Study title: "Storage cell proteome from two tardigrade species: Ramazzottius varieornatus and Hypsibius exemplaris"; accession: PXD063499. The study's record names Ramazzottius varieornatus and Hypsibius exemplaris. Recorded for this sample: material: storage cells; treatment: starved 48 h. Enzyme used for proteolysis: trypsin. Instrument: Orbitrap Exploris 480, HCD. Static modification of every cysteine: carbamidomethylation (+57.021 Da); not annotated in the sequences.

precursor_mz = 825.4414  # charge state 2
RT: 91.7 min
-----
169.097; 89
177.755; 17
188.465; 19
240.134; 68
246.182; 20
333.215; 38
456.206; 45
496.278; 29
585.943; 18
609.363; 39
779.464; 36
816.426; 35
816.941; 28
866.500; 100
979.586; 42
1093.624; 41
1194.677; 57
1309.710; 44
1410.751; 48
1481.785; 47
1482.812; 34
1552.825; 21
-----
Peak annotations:
* 169.097 = b2
* 240.134 = b3
* 246.182 = y2
* 333.215 = y3
* 456.206 = b5
* 496.278 = y4
* 609.363 = y5
* 779.464 = y7
* 866.500 = y8
* 979.586 = y9
* 1093.624 = y10
* 1194.677 = y11
* 1309.710 = y12
* 1410.751 = y13
* 1481.785 = y14
* 1552.825 = y15
Peptide: PAATDTNLSAVLYSVK
Certainty: 99%
Chemical formula: C73H120N18O25
Monoisotopic mass: 1648.8672 Da
Protein match: Sorbitol dehydrogenase (BV898_02263, A0A1W0X8P6)
Stretches of unproven order: A10-V11, V15-K16